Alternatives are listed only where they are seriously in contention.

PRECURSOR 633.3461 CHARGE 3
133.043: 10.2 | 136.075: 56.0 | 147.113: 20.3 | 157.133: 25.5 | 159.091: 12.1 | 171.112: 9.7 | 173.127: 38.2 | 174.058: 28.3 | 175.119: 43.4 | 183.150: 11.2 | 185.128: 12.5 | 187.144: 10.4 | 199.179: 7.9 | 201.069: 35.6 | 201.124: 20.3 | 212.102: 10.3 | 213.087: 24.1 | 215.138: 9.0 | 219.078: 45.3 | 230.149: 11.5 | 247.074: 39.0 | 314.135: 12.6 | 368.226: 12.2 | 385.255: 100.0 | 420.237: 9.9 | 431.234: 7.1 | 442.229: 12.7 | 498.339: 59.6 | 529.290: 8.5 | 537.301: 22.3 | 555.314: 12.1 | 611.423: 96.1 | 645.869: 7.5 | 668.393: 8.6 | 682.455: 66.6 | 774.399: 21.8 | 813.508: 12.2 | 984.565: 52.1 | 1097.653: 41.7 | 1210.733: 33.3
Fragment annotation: y1 +R at 175.119; y3 +PI at 385.255; y4 +L at 498.339; y5 +L at 611.423; y6 +A at 682.455; y7 +M at 813.508; y9 +GN at 984.565; y10 +I at 1097.653; y11 +L at 1210.733; b2 +MD at 247.074; y3-NH3 at 368.226; a2 at 219.078; internal-AL-CO at 157.133; internal-IG at 171.112; internal-AL at 185.128; internal-DP at 213.087; internal-TK at 230.149; internal-PDT at 314.135; internal-PDTK at 442.229; internal-PDTKL at 555.314; internal-PDTKLI at 668.393
Peptide: MDPDTKLIGNMALLPIR
Certainty: almost certain, 99%
Also possible: none
Modifications: none
Matched intensity: 68%
From protein: Actin-related protein 2/3 complex subunit 3 (ARPC3, O15145)
Protein positions: 9-25
Protein's organism: Homo sapiens
Observed mass: 1897.016 Da

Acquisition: The biological source of the sample is Homo sapiens. Experimental condition: clinical group: rheumatoid arthritis; material: CD4+ T cells; method: LC-MS/MS Q Exactive. Ions fragmented via HCD.